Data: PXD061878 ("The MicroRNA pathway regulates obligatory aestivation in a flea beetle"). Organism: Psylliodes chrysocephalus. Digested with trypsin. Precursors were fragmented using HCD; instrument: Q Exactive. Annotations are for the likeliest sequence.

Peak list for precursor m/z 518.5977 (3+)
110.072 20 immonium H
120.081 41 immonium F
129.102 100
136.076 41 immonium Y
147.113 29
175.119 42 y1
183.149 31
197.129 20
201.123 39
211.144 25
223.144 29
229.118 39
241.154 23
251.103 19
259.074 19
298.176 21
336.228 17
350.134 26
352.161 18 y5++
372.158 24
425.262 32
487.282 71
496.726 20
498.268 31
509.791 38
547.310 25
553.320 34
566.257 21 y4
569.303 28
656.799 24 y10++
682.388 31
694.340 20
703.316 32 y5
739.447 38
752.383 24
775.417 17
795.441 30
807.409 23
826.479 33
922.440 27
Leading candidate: IKDYAFIHFEDR [high, 90%]
Mods: none; Monoisotopic mass: 1552.7674 Da; Precursor mass error: +2.5 ppm; Cleavages seen: 4 of 11; Source protein: RRM domain-containing protein (PSYICH_LOCUS1090, A0A9P0G2U8); Residues: 374-385; Taxon: Psylliodes chrysocephalus; Order taken from the database: I1-K2, D3-I7, F9-D11